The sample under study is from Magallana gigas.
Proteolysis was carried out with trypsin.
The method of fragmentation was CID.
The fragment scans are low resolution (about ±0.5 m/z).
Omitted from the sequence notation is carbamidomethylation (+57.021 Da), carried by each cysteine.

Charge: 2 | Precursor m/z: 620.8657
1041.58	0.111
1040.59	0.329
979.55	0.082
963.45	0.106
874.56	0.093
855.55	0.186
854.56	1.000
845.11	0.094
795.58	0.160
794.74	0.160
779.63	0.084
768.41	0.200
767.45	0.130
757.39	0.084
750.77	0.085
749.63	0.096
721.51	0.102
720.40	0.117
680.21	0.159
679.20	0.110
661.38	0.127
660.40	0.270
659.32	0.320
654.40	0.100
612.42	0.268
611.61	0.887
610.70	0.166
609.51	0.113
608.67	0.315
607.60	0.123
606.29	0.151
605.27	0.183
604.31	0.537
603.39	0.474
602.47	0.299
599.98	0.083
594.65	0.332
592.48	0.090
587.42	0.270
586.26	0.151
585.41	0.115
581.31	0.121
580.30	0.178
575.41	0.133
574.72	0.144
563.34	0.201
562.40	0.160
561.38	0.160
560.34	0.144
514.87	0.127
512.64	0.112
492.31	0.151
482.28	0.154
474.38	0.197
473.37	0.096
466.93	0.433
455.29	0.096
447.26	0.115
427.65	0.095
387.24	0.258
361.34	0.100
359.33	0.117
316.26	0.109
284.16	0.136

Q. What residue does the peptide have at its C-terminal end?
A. Arginine [R].

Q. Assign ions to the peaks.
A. 316.26 b3, 361.34 y3, 387.24 b4, 474.38 y4, 587.42 y5, 611.61 prec-H2O++, 654.40 b7, 757.39 y7, 767.45 b8, 854.56 y8, 855.55 y8 M+1, 979.55 b10, 1040.59 y10, 1041.58 y10 M+1

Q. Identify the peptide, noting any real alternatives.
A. {"VTDAPAVLLVSR": "99%"}

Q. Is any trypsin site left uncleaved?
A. The peptide contains none.

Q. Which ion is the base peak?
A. The annotation at m/z 854.56 is y8, which stands for the last 8 residues (PAVLLVSR), charge 1+.

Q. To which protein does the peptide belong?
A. SEFIR domain-containing protein (A0A8W8LUF0), residues 167 to 178 (other genes whose proteins hold it: 2).